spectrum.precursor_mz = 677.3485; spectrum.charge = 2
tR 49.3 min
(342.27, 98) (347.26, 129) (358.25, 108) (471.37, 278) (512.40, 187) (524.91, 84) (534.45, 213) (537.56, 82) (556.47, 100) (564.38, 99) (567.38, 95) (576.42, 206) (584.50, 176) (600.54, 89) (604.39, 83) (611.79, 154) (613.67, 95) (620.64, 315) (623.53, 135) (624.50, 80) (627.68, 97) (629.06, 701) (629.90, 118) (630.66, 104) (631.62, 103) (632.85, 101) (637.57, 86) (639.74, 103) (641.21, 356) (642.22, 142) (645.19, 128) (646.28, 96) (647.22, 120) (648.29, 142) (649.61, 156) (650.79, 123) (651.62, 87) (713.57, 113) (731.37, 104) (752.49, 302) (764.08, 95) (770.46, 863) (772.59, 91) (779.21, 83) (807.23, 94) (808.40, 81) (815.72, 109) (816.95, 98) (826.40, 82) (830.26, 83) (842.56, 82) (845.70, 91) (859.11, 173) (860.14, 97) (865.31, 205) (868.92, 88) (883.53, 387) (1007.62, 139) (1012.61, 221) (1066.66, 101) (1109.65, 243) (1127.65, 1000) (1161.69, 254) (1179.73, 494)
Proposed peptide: none found
Observed mass: 1352.682 Da

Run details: The sample comes from Rattus norvegicus. Digestion enzyme: trypsin. Instrument | LTQ Orbitrap Elite. MS2 resolution: low (0.5 m/z tolerance).